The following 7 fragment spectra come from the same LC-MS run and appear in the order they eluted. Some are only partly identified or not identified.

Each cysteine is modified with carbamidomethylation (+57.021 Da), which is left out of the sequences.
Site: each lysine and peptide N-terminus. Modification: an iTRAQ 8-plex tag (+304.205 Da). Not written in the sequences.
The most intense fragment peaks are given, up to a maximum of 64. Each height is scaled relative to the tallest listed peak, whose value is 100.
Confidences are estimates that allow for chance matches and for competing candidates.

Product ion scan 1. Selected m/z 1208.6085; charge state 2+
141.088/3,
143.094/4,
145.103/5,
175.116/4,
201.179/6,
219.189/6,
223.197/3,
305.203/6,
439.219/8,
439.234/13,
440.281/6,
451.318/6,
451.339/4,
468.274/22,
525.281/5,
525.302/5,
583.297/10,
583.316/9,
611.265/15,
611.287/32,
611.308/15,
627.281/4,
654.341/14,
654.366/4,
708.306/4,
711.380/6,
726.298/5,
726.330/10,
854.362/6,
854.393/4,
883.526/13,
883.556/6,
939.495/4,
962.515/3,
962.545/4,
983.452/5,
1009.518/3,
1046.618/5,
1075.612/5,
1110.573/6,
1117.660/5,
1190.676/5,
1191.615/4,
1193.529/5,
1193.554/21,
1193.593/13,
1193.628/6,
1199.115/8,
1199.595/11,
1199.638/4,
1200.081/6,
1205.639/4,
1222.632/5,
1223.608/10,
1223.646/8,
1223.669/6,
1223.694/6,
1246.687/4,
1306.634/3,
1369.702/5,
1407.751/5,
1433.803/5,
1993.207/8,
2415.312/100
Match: YGEGPSNTLPLEQN[+0.9840]GDYTR - 98%
Theoretical neutral mass: 2415.1497 Da; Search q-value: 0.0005; Order taken from the database: G4-T8, P10-E12, G15-D16, Y17-T18
Identified fragments: y1 = 175.116, y3 = 439.234, y5 = 611.287, y6 = 726.298, y7 = 854.362, y10 = 1193.554, y11 = 1306.634, b1 = 468.274, b2 = 525.302, b3 = 654.341, b9 = 1223.608, y6-H2O = 708.306, a1 = 440.281, prec-H2O++ = 1199.595, prec-NH3++ = 1200.081

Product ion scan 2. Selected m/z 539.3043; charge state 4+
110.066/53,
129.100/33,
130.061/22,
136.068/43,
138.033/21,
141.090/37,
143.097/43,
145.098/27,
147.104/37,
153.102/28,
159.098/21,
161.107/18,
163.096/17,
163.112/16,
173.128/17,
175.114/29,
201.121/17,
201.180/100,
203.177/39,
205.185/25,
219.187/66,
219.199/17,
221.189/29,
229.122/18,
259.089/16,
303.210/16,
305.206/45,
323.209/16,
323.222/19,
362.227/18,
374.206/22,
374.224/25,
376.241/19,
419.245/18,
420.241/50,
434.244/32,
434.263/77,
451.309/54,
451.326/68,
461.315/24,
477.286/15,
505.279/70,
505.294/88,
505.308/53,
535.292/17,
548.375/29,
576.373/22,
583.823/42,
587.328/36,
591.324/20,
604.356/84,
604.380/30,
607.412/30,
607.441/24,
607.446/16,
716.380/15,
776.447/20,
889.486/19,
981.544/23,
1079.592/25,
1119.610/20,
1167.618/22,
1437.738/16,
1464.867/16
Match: EAVLN[+0.9840]GVSLEDDKR - 95%
Theoretical neutral mass: 2153.1789 Da; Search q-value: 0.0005; Order taken from the database: N5-G6, L9-E10
Identified fragments: y1 = 175.114, y2 = 607.412, y4++ = 419.245, y6 = 1079.592, y7++ = 583.823, y10 = 1437.738, b1 = 434.263, b2 = 505.294, b3 = 604.356, b6 = 889.486, b13-H2O++ = 981.544, a2 = 477.286, a3 = 576.373

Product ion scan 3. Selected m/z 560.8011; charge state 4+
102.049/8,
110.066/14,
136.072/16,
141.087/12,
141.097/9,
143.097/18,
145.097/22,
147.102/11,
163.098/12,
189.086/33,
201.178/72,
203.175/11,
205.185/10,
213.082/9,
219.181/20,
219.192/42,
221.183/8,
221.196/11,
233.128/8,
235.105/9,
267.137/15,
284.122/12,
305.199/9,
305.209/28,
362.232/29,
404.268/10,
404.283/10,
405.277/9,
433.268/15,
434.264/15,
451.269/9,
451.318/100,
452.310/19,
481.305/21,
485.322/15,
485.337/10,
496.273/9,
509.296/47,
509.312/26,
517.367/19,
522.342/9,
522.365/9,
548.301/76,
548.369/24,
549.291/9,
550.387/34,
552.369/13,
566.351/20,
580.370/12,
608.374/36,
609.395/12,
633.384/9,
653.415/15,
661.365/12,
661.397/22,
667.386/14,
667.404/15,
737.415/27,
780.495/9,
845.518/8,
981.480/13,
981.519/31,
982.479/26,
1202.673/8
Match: QDLPNAMN[+0.9840]AAEITDK - 20%; QDLPN[+0.9840]AMNAAEITDK - 15%; QDLPNAMNAAEITDK picked at isotope +1 - 10%; none of these - 55%
Identified fragments for the leading candidate: y1 = 451.318, y2 = 566.351, y3 = 667.386, b1 = 433.268, b2 = 548.301, a1 = 405.277, a3 = 633.384

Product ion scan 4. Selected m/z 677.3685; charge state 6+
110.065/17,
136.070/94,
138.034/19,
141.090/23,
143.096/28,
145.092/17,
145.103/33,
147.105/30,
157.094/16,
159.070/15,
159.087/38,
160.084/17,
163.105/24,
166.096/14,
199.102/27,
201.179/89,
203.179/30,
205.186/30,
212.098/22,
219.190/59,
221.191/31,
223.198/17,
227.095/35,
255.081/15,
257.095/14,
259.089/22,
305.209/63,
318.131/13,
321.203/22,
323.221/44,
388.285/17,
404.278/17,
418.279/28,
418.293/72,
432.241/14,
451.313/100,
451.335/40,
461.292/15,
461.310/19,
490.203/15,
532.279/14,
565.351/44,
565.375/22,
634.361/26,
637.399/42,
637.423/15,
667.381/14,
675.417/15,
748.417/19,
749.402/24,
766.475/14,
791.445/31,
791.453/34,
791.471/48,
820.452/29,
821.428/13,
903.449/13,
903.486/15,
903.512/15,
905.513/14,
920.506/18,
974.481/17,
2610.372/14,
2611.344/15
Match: LSEN[+0.9840]ATAAASTEVEIKPSETSAIASAEPENK - 75%; LSENATAAASTEVEIKPSETSAIASAEPENK picked at isotope +1 - 5%; none of these - 20%
Identified fragments for the leading candidate: y1 = 451.313, y2 = 565.351, y4 = 791.453, y5 = 920.506, b1 = 418.293, b3 = 634.361, b4 = 749.402, b5 = 820.452, b6-H2O = 903.486, intact tag = 305.209

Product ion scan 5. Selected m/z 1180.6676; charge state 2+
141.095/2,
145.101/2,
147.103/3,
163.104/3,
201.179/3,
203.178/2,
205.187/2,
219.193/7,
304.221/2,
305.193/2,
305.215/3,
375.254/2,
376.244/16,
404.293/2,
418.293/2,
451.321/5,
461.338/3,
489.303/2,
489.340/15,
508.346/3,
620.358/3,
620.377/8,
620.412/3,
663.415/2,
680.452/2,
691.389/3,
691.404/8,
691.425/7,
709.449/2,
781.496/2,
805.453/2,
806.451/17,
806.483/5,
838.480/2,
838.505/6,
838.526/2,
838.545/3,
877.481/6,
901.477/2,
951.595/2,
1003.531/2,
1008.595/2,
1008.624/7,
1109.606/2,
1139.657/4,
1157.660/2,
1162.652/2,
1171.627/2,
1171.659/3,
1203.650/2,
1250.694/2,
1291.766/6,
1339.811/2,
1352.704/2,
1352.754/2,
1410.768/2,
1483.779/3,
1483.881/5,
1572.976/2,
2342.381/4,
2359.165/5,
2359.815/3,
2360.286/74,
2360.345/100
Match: AIMAN[+0.9840]AGSSLMGIGTATGK - 99%
Theoretical neutral mass: 2359.2701 Da; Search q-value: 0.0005; Order taken from the database: G7-L10, T15-T17
Identified fragments: y1 = 451.321, y2 = 508.346, y5 = 781.496, y6 = 838.505, y7 = 951.595, y8 = 1008.595, y9 = 1139.657, b1 = 376.244, b2 = 489.340, b3 = 620.377, b4 = 691.404, b5 = 806.451, b6 = 877.481, b11 = 1352.704, y4-NH3 = 663.415, b8-H2O = 1003.531, b10-H2O = 1203.650, a2 = 461.338, prec-H2O++ = 1171.627, intact tag = 305.215

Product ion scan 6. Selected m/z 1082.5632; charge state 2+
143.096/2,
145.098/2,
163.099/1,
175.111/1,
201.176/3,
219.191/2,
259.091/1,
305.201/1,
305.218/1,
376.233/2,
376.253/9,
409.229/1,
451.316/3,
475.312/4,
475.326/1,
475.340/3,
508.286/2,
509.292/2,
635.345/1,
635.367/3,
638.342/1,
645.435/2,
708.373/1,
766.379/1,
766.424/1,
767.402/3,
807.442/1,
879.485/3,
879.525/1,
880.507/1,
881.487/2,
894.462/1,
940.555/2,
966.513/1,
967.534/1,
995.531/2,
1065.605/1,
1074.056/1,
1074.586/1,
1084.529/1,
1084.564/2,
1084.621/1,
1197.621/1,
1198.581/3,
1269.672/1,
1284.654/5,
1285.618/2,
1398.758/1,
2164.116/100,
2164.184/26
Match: AVCMISNSTSVAEVFSR picked at isotope +2 - 80%; AVCMISN[+0.9840]STSVAEVFSR picked at isotope +1 - 5%
Identified fragments for the leading candidate: y3 = 409.229, y4 = 508.286, y6 = 708.373, y7 = 807.442, y8 = 894.462, y9 = 995.531, b1 = 376.253, b2 = 475.312, b3 = 635.345, b4 = 766.379, b5 = 879.485, b6 = 966.513, y4 13C = 509.292

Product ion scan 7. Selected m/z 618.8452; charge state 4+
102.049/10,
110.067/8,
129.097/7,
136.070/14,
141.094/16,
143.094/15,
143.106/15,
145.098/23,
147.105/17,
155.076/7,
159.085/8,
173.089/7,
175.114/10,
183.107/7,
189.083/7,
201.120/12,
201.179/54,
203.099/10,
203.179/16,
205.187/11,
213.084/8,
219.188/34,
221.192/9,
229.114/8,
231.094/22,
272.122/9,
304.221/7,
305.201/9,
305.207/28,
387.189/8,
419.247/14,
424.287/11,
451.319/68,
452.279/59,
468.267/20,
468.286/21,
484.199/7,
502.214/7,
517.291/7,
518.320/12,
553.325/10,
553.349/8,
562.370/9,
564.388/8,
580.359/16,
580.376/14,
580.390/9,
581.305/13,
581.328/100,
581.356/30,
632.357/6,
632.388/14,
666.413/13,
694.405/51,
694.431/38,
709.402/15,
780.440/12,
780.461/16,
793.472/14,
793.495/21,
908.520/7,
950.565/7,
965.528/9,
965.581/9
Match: FEIVN[+0.9840]GVTEVEGIAEEK - 95%
Theoretical neutral mass: 2471.3257 Da; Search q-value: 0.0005; Order taken from the database: V7-E11, G12-I13
Identified fragments: y1 = 451.319, y2 = 580.359, y3 = 709.402, y4 = 780.440, y6 = 950.565, b1 = 452.279, b2 = 581.328, b3 = 694.405, b4 = 793.472, b5 = 908.520, b6 = 965.528, a1 = 424.287, a2 = 553.325, a3 = 666.413, int VN[+0.9840]G = 272.122, int GVTE = 387.189

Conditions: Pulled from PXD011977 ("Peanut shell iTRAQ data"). In terms of species, the sample is from Arachis hypogaea. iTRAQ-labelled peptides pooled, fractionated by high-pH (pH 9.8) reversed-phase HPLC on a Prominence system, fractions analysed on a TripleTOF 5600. Recorded for this sample: run type: fraction series; material: shell; extract: high-pH reversed-phase peptide fraction; itraq channels: mixed treatment conditions. The proteins underwent trypsin digestion. Run on TripleTOF 5600.